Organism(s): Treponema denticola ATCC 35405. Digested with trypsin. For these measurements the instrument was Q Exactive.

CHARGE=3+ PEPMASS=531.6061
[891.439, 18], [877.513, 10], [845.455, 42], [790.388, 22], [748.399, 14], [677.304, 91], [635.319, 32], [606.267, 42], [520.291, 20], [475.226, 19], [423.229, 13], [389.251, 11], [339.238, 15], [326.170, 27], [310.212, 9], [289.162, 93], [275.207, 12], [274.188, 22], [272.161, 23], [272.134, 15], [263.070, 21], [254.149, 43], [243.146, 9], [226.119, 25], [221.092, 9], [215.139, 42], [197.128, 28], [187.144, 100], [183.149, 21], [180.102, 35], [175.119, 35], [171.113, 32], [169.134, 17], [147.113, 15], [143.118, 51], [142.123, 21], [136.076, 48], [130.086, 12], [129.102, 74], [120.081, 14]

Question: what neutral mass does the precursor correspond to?
By the relation M = (m/z − 1.00728) × 3, M is 1591.796 Da.

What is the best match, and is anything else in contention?
1. ITLM(+15.99)DGTPLDMNKK (prob. 99%)

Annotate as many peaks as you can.
129.10: y1-H2O, 130.09: y1-NH3, 147.11: y1, 187.14: a2, 197.13: b2-H2O, 215.14: b2, 275.21: y2, 310.21: b3-H2O, 326.17: internal PLD, 389.25: y3, 423.23: y7^2+, 520.29: y4, 635.32: y5, 748.40: y6, 845.46: y7
Probable second peptide in the scan: GLTLAMADNR [z=2] - 171.11: b2, 175.12: y1, 272.16: b3, 289.16: y2, 475.23: y4, 606.27: y5, 677.30: y6, 790.39: y7, 891.44: y8